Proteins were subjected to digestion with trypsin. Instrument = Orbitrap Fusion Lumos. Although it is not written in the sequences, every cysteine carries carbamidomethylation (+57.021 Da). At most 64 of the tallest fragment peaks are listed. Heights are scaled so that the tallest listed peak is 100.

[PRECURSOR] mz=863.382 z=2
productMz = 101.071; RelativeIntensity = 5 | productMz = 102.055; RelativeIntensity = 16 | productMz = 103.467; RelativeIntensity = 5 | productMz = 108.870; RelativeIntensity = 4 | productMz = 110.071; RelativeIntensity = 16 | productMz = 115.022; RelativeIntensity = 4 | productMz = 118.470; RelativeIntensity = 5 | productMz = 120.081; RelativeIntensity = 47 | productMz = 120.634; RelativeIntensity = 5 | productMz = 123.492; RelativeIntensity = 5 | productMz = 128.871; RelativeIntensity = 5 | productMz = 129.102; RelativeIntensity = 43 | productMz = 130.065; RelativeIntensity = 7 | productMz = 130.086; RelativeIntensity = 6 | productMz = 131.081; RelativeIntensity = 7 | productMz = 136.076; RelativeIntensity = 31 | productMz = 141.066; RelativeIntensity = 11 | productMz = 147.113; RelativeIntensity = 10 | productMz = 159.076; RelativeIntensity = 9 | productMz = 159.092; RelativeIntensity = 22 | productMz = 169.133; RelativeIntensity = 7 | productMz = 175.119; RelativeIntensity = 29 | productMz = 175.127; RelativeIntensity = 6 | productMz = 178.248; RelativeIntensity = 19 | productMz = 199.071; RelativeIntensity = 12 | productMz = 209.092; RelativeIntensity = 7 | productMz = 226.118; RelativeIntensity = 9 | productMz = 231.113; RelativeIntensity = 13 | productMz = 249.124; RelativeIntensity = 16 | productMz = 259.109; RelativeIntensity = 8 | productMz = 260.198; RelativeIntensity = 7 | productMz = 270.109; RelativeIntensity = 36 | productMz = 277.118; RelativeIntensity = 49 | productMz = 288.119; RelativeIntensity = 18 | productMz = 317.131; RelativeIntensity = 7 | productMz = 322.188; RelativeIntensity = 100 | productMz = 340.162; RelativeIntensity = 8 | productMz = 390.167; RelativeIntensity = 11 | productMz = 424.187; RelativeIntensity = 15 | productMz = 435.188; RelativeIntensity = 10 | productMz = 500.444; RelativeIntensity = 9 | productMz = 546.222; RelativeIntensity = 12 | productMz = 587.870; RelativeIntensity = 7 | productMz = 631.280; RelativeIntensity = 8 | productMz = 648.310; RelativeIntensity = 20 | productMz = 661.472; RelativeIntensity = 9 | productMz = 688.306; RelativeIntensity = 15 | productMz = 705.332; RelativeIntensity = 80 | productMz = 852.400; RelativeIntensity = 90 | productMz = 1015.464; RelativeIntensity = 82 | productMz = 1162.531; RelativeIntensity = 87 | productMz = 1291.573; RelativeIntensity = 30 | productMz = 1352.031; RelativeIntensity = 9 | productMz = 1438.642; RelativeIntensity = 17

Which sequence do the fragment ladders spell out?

Taking the precursor at m/z 863.382 with its charge of 2+, we get a neutral mass of 1724.749 Da.

The y ladder begins at 19.018 (water plus a proton) and is read from the C-terminus:
y1 175.119: +156.101 = R
y2 322.188: +147.069 = F
y(n) 648.310: +326.122 = maybe Y + Y
y(n) 705.332: +57.022 = G
y(n) 852.400: +147.068 = F
y(n) 1015.464: +163.064 = Y
y(n) 1162.531: +147.067 = F
y(n) 1291.573: +129.042 = E
y(n) 1438.642: +147.069 = F
What is left from the last y ion to MH+: 287.11 = perhaps T + W (order unknown)

In the b series, reading runs from the N-terminus and begins at a proton (1.007):
b2 159.076: +158.069 = perhaps A + S, or G + T (order unknown)
b3 288.119: +129.043 = E
b4 435.188: +147.069 = F

Result: {158.069}EFEFYFG{326.122}FR, incomplete where a mass is shown.

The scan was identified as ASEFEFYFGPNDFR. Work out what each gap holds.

The gap of 158.069 is AS, calculated 158.069.
The gap of 326.122 is PND, calculated 326.123.
Its calculated mass is 1724.747 Da, and the precursor gives 1724.749.

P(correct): 99%
Ion assignments:
| m/z | ion |
|---|---|
| 102.06 | Imm-E |
| 120.08 | Imm-F |
| 131.08 | a2 |
| 136.08 | Imm-Y |
| 141.07 | b2-H2O |
| 159.08 | b2 |
| 175.12 | y1 |
| 249.12 | internal-EF-CO |
| 259.11 | internal-EF-H2O |
| 270.11 | b3-H2O |
| 277.12 | internal-EF |
| 288.12 | b3 |
| 322.19 | y2 |
| 424.19 | internal-FEF |
| 435.19 | b4 |
| 546.22 | b5-H2O |
| 631.28 | y5-NH3 |
| 648.31 | y5 |
| 688.31 | y6-NH3 |
| 705.33 | y6 |
| 852.40 | y7 |
| 1015.46 | y8 |
| 1162.53 | y9 |
| 1291.57 | y10 |
| 1438.64 | y11 |